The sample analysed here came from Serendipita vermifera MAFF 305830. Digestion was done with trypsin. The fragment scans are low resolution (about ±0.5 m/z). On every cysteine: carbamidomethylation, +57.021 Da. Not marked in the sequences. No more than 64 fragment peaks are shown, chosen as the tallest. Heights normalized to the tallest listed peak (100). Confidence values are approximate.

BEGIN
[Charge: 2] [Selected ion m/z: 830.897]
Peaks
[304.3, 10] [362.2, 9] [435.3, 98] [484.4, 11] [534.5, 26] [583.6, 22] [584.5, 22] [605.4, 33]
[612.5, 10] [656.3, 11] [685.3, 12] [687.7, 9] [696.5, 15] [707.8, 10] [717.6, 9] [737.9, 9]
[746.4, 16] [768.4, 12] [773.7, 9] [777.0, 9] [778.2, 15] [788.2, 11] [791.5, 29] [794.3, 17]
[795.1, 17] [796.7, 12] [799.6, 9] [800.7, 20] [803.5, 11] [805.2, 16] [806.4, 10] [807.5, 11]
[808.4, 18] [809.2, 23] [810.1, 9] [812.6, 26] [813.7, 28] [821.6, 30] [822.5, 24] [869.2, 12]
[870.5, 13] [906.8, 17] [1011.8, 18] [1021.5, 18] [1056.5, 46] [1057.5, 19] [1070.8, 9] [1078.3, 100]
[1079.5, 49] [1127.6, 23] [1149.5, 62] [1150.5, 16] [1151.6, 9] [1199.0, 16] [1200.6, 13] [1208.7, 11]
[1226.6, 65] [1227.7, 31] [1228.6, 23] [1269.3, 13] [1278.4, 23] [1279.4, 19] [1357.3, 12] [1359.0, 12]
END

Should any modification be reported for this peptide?
None to report.

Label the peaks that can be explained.
304.3 y2 | 435.3 y3 | 534.5 y4 | 605.4 y5 | 791.5 y7 | 1021.5 y9 | 1078.3 y10 | 1149.5 y11 | 1278.4 y12 | 696.5 y13^2 | 583.6 b6 | 870.5 b9 | 1056.5 b11 | 1127.6 b12 | 1226.6 b13 | 1208.7 b13-H2O | 484.4 a5 | 612.5 a7 | 1057.5 b11 isotope | 1150.5 y11 isotope | 1227.7 b13 isotope | 1279.4 y12 isotope

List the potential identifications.
VAVIEAGDDGEAVMER
Estimated confidence: almost certain
Could also be: -

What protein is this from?
GMC oxidoreductase (M408DRAFT_14623, A0A0C3BIX6), residues 74 to 89.

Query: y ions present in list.
y2, y3, y4, y5, y7, y9, y10, y11, y12 and y13.

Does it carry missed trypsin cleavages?
No site was missed.

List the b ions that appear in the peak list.
b6, b9, b11, b12 and b13.